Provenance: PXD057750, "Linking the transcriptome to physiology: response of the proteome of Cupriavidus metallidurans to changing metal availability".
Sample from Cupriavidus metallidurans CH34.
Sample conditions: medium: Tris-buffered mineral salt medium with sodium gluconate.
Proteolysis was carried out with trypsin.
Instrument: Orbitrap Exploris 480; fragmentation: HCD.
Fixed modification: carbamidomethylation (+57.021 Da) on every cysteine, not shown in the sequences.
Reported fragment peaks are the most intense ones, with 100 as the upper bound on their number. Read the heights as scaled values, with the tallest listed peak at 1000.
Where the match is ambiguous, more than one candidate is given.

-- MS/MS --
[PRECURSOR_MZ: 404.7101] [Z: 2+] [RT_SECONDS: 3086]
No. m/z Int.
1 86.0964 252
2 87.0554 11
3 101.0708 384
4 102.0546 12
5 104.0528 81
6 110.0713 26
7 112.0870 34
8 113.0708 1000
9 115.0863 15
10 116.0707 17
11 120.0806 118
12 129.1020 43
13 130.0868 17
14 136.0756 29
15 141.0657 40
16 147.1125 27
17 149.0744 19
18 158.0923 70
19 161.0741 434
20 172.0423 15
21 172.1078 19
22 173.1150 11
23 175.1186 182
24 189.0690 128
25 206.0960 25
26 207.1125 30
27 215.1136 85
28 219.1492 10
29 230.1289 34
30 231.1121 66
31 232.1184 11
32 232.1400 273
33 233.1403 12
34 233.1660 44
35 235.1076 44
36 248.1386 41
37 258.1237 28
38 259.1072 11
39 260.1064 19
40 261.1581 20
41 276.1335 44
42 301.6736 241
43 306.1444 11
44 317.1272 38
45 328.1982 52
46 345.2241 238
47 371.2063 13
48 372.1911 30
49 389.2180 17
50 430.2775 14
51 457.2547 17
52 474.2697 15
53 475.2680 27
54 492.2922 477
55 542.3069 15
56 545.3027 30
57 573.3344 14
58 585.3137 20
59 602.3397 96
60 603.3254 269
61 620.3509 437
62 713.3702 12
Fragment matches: 175.1186 -> y1; 232.1400 -> y2; 345.2241 -> y3; 492.2922 -> y4; 620.3509 -> y5; 189.0690 -> b2; 317.1272 -> b3; 158.0923 -> y1-NH3; 215.1136 -> y2-NH3; 328.1982 -> y3-NH3; 475.2680 -> y4-NH3; 603.3254 -> y5-NH3; 161.0741 -> a2; 233.1660 -> int FL-CO; 248.1386 -> int QF-CO; 260.1064 -> int MQ; 261.1581 -> int FL; 276.1335 -> int QF; 389.2180 -> int QFL; 86.0964 -> imm L/I; 101.0708 -> imm Q; 104.0528 -> imm M; 112.0870 -> imm R-NH3; 120.0806 -> imm F
Peptide: GMQFLGR
Confidence: 99%
Modifications: none | Molecular formula: C35H57N11O9S | Monoisotopic mass: 807.4061 Da | Share of listed intensity explained: 64% | Protein match: ATP synthase gamma chain (atpG, Q1LHK9) | Location: 122-128 | Taxon: Cupriavidus metallidurans | Residues whose order the peaks leave open: G1-M2